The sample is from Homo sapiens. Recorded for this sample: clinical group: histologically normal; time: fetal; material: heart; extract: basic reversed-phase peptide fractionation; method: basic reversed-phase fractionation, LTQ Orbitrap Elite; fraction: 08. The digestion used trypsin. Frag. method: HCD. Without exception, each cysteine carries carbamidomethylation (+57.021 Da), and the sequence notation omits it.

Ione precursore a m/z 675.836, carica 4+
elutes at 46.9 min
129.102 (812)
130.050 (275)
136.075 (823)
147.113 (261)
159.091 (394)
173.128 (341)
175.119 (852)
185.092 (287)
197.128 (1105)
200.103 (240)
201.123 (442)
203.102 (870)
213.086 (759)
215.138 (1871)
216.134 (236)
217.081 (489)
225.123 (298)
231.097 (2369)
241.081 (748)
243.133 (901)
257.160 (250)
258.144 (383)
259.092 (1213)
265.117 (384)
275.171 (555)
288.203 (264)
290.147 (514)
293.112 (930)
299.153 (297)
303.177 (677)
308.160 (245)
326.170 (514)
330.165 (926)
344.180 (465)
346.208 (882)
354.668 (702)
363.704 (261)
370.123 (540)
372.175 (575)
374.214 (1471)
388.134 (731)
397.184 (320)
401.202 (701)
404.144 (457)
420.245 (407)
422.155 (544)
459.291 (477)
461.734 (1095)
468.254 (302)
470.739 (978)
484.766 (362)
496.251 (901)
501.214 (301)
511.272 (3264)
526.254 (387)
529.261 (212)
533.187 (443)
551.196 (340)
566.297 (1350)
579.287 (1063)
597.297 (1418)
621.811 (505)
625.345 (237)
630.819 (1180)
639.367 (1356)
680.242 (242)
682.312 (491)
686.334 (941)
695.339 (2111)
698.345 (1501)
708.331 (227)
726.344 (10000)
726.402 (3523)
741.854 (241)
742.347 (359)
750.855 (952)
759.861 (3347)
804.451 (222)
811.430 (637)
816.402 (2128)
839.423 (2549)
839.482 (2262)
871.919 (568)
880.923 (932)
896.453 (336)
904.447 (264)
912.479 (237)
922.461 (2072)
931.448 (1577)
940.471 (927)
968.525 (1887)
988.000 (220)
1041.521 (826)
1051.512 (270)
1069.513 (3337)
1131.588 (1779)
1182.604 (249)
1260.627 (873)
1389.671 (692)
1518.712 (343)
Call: (-17.03)-QREVTEITEIEEEYEISKHAQR (prob. 0.99)
Modified residues: cyclisation to pyroglutamate on the N-terminus; Chemical formula: C115H182N32O43; Calculated mass: 2699.3039 Da; Species: Homo sapiens
Identified fragments:
136.075: imm(Y)
173.128: internal VT-CO
175.119: y1
197.128: internal IT-H2O
200.103: internal AQ
201.123: internal VT
203.102: internal TE-CO
213.086: internal TE-H2O
215.138: internal IT
216.134: internal SK
225.123: internal EI-H2O
231.097: internal TE
241.081: internal EE-H2O
243.133: internal EI
259.092: internal EE
265.117: internal EY-CO
290.147: b5-H2O(2+)
293.112: internal EY
299.153: b5(2+)
303.177: y2
326.170: internal TEI-H2O
330.165: internal EVT
344.180: internal TEI
354.668: b6-H2O(2+)
363.704: y6(2+)
370.123: internal EEE-H2O
372.175: internal EIE
374.214: y3
388.134: internal EEE
397.184: b3
404.144: internal EEY-H2O
420.245: y7(2+)
422.155: internal EEY
461.734: b8-H2O(2+)
468.254: a4
470.739: b8(2+)
484.766: y8(2+)
496.251: b4
501.214: internal EIEE
511.272: y4
526.254: b9-H2O(2+)
551.196: internal EEEY
566.297: y9(2+)
579.287: b5-H2O
597.297: b5
621.811: y10-H2O(2+)
630.819: y10(2+)
639.367: y5
686.334: y11-H2O(2+)
695.339: y11(2+)
698.345: a6
708.331: b6-H2O
726.344: b6
726.402: y6
750.855: y12-H2O(2+)
759.861: y12(2+)
811.430: a7
816.402: y13(2+)
839.423: b7
839.482: y7
871.919: y14-H2O(2+)
880.923: y14(2+)
912.479: a8
922.461: b8-H2O
931.448: y15(2+)
940.471: b8
968.525: y8
1041.521: a9
1051.512: b9-H2O
1069.513: b9
1131.588: y9
1182.604: b10
1260.627: y10
1389.671: y11
1518.712: y12